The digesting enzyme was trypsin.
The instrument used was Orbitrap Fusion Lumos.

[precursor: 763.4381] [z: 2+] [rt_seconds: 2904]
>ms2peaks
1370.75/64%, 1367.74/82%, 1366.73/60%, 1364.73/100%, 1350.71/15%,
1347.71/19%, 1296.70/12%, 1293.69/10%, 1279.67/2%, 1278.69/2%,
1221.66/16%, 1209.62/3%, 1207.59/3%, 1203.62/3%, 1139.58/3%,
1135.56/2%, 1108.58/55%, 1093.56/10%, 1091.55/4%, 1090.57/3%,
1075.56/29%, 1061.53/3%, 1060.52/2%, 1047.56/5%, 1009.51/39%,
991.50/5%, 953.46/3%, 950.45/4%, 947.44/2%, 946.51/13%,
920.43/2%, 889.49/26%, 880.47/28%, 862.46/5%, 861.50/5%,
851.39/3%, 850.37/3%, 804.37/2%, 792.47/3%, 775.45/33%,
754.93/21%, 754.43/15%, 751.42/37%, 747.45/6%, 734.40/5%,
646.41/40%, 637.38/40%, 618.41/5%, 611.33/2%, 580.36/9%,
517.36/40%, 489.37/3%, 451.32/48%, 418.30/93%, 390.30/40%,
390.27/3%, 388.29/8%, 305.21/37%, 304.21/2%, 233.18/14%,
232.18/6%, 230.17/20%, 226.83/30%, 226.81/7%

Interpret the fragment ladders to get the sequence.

Precursor record: m/z 763.4381 | charge 2+ | neutral mass 1524.862 Da.

y series (read from the C-terminus; start 19.018, water plus a proton):
y1 451.32: +432.30 = K(+304.21)
y2 580.36: +129.04 = E
y3 637.38: +57.02 = G
y4 751.42: +114.04 = N
y5 880.47: +129.05 = E
y6 1009.51: +129.04 = E
y7 1108.58: +99.07 = V
Taking the last y ion from MH+ leaves 417.29 = L/I with the terminal +304.21

b ions in order from the N-terminus, measured from a proton (1.007):
b1 418.30: +417.29 = L/I with the terminal +304.21
b2 517.36: +99.06 = V
b3 646.41: +129.05 = E
b4 775.45: +129.04 = E
b5 889.49: +114.04 = N
b6 946.51: +57.02 = G
b7 1075.56: +129.05 = E
Remaining mass between the last b ion and MH+ - H2O: 432.30 = K(+304.21)

The peptide in the match is (tmtpro)-IVEENGEK(tmtpro), at 1524.864 Da by calculation. The mass differences alone cannot distinguish L from I.

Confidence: very strong
Peak identities: 305.21 [intact tag] | 390.30 [a1+] | 418.30 [b1+] | 451.32 [y1+] | 489.37 [a2+] | 517.36 [b2+] | 580.36 [y2+] | 618.41 [a3+] | 637.38 [y3+] | 646.41 [b3+] | 734.40 [y4-NH3+] | 747.45 [a4+] | 751.42 [y4+] | 754.43 [precursor-H2O++] | 754.93 [precursor-NH3++] | 775.45 [b4+] | 861.50 [a5+] | 862.46 [y5-H2O+] | 880.47 [y5+] | 889.49 [b5+] | 946.51 [b6+] | 991.50 [y6-H2O+] | 1009.51 [y6+] | 1047.56 [a7+] | 1075.56 [b7+] | 1090.57 [y7-H2O+] | 1091.55 [y7-NH3+] | 1108.58 [y7+]